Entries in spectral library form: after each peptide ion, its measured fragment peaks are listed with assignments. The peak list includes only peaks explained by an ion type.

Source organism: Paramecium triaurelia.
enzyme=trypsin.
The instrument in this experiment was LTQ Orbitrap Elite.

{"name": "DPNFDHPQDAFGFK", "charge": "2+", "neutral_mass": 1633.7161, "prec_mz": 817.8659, "masses": [120.080,147.112,185.091,294.180,327.128,351.202,446.201,474.197,498.271,523.756,569.302,611.257,654.804,671.278,684.336,698.289,703.310,711.825,726.283,751.343,760.351,808.858,909.446,951.394,1028.497,1046.507,1066.417,1137.461,1161.530,1284.536,1308.601,1341.543,1422.638,1488.612], "heights": [57,79,37,59,69,104,28,81,53,41,103,78,82,30,30,67,35,134,126,73,1000,333,402,42,32,132,49,46,116,47,70,72,35,48], "ann": ["imm(F)","y1","a2","y2","b3","y3","a4","b4","y4","y9++","y5","internal-PNFDH","y11++","b12++","y6","a6","y12-NH3++","y12++","b6","y13-H2O++","y13++","precursor-H2O++","y8","b8","y9-H2O","y9","b9","b10","y10","b11","y11","b12","y12","b13"]}
Chance of being right: 0.99

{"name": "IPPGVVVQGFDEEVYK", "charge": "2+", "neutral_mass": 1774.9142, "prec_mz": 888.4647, "masses": [136.076,147.113,183.149,211.144,254.150,310.176,353.219,365.218,409.245,436.293,450.272,452.288,464.288,538.290,549.341,563.351,662.425,667.331,783.397,790.483,823.410,831.922,986.448,1097.481,1114.506,1213.574,1312.646,1468.736,1565.785], "heights": [29,28,169,169,21,75,20,13,21,16,37,11,40,11,22,34,23,20,83,16,11,1000,50,17,41,60,60,20,247], "ann": ["imm(Y)","y1","a2","b2","internal-PGV","y2","internal-PGVV","b4","y3","a5","internal-PPGVV","internal-PGVVV","b5","y4","internal-PPGVVV","b6","b7","y5","y14++","b8","y15-NH3++","y15++","y8","y9-NH3","y9","y10","y11","y13","y14"]}
Chance of being right: 0.99

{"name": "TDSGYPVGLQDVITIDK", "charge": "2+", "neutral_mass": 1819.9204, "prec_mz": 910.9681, "masses": [129.102,136.076,147.113,169.134,193.097,197.128,217.082,221.093,254.150,262.137,286.104,304.111,308.124,343.125,361.134,367.235,375.221,476.270,496.203,506.188,524.199,589.356,649.370,803.451,931.508,1044.598,1101.612,1200.684,1279.733,1297.734], "heights": [40,115,38,77,15,59,75,14,15,86,24,34,46,132,146,25,39,112,296,107,171,58,169,51,83,52,322,77,29,1000], "ann": ["y1-H2O","imm(Y)","y1","internal-PV-CO","internal-GY-CO","internal-PV","b2","internal-GY","internal-PVG","y2","b3-H2O","b3","internal-SGY","b4-H2O","b4","internal-PVGL","y3","y4","a5","b5-H2O","b5","y5","y12++","y7","y8","y9","y10","y11","y12-H2O","y12"]}
Chance of being right: 0.99

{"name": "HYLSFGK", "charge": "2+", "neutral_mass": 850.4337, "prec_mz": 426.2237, "masses": [101.107,110.071,120.080,129.101,130.085,136.075,186.122,201.123,204.134,207.112,235.107,249.159,273.134,277.154,292.130,301.129,351.202,396.202,414.213,417.217,438.234,483.234,501.245,551.319,620.321,630.303,648.315,687.323,705.335,714.382], "heights": [13,1000,185,369,190,46,129,17,488,20,20,47,649,67,23,718,274,196,166,85,364,192,256,525,97,104,62,42,158,800], "ann": ["imm(K)","imm(H)","imm(F)","y1-H2O","y1-NH3","imm(Y)","y2-H2O","internal-LS","y2","internal-SF-CO","internal-SF","internal-YL-CO","a2","internal-YL","internal-SFG","b2","y3","b3-H2O","b3","precursor-H2O++","y4","b4-H2O","b4","y5","a5","b5-H2O","b5","b6-H2O","b6","y6"]}
Chance of being right: 0.99